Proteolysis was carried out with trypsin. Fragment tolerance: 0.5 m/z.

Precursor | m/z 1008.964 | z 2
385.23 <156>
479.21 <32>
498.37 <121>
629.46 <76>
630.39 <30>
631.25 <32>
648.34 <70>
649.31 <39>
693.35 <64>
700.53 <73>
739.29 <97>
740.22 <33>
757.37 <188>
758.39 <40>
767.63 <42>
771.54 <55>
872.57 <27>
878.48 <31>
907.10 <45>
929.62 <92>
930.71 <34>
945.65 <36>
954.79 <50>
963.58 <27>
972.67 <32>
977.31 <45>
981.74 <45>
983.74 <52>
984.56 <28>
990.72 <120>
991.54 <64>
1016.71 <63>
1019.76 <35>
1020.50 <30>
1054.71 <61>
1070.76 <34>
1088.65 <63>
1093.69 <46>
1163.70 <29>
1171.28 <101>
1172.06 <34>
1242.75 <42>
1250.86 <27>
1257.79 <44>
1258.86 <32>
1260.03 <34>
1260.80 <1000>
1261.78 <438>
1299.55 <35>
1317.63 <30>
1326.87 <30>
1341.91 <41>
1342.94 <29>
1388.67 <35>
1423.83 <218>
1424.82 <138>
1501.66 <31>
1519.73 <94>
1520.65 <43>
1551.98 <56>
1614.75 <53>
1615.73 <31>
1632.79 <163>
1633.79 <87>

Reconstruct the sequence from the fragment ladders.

Precursor at m/z 1008.964 and 2+, hence neutral mass 2015.913 Da.

y series, reading in from the C-terminus, initial value water plus a proton (19.018):
y ion 385.23: +366.21 = unidentified residues
y ion 498.37: +113.14 = L/I
y ion 629.46: +131.09 = M
y ion 700.53: +71.07 = A
y ion 771.54: +71.01 = A
y ion 872.57: +101.03 = T
y ion 929.62: +57.05 = G
y ion 1016.71: +87.09 = S
y ion 1163.70: +146.99 = F
y ion 1260.80: +97.10 = P
y ion 1423.83: +163.03 = Y
y ion 1551.98: +128.15 = K/Q
Taking the last y ion from MH+ leaves 464.94 = unidentified residues

b ladder from the N-terminus, baseline proton = 1.007:
b ion 757.37: +756.36 = unidentified residues
b ion 1088.65: +331.28 = unidentified residues
b ion 1317.63: +228.98 = a gap that could be D + N, or K/Q + T
b ion 1388.67: +71.04 = A
b ion 1519.73: +131.06 = M
b ion 1632.79: +113.06 = L/I
From the last b ion to the whole peptide (MH+, less water): 366.12 = unidentified residues

The steps fix [gap 464.94](K/Q)YPFSGTAAML[gap 366.21], where a mass stands for residues that they leave open. Leu and Ile weigh the same, so both are written L.

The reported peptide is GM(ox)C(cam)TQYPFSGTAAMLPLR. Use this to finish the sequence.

464.94 = GM(ox)C(cam)T (calculated 465.135)
366.21 = PLR (calculated 366.238)
Its calculated mass is 2015.927 Da, and the precursor gives 2015.913.

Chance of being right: 0.99
Annotated peaks:
385.23 y3
498.37 y4
629.46 y5
700.53 y6
771.54 y7
872.57 y8
929.62 y9
1016.71 y10
1163.70 y11
1260.80 y12
1423.83 y13
1551.98 y14
907.10 y16²⁺
757.37 b6
1088.65 b9
1317.63 b12
1388.67 b13
1519.73 b14
1632.79 b15
1242.75 y12-H2O
739.29 b6-H2O
1299.55 b12-H2O
1501.66 b14-H2O
1614.75 b15-H2O
630.39 y5 13C
740.22 b6-H2O 13C
758.39 b6 13C
930.71 y9 13C
1261.78 y12 13C
1424.82 y13 13C
1520.65 b14 13C
1633.79 b15 13C